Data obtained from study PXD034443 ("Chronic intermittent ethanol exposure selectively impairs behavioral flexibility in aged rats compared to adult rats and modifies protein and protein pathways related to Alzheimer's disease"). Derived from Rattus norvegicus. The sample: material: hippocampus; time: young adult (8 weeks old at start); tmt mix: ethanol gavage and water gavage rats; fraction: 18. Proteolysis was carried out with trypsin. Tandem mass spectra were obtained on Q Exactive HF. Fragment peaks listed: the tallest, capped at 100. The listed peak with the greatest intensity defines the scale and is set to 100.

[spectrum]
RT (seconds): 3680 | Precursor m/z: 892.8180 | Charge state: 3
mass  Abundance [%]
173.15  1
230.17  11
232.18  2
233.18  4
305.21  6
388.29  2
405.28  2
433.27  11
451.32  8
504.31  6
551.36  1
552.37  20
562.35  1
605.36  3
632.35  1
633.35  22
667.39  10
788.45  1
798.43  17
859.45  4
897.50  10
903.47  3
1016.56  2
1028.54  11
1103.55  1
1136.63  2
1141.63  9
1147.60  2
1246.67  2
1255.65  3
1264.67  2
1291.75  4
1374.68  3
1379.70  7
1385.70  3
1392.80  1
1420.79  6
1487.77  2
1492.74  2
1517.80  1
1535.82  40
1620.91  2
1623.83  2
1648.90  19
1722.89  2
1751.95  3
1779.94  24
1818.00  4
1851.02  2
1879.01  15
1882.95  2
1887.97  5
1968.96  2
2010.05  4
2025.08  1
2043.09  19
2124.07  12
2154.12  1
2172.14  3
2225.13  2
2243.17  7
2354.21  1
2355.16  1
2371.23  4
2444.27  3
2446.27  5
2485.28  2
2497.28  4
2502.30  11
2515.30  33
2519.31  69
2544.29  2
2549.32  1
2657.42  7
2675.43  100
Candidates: {"(+304.21)-QAEPEK(+304.21)EDIMVMDTK(+304.21)": "99%"}
Mods: a TMTpro tag on the N-terminus, a TMTpro tag on K6 and a TMTpro tag on K15
Explained intensity: 44%
Cleavages seen: 13 of 14
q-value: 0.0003
From protein: Inositol 1,4,5-trisphosphate-gated calcium channel ITPR1 (Itpr1, P29994)
Organism: Rattus norvegicus
Observed mass: 2675.432 Da
Residues the ladder does not order: P4-E5
Fragment ions:
| m/z | ion |
|---|---|
| 305.21 | tag ion |
| 405.28 | a1+ |
| 433.27 | b1+ |
| 451.32 | y1+ |
| 504.31 | b2+ |
| 552.37 | y2+ |
| 562.35 | internal EK(+304.21) |
| 605.36 | a3+ |
| 633.35 | b3+ |
| 667.39 | y3+ |
| 788.45 | internal EPEK(+304.21) |
| 798.43 | y4+ |
| 859.45 | b5+ |
| 897.50 | y5+ |
| 903.47 | internal PEK(+304.21)ED |
| 1016.56 | internal PEK(+304.21)EDI |
| 1028.54 | y6+ |
| 1141.63 | y7+ |
| 1291.75 | b6+ |
| 1385.70 | y9+ |
| 1392.80 | a7+ |
| 1420.79 | b7+ |
| 1517.80 | b8-H2O+ |
| 1535.82 | b8+ |
| 1620.91 | a9+ |
| 1648.90 | b9+ |
| 1751.95 | a10+ |
| 1779.94 | b10+ |
| 1818.00 | y10+ |
| 1851.02 | a11+ |
| 1879.01 | b11+ |
| 2010.05 | b12+ |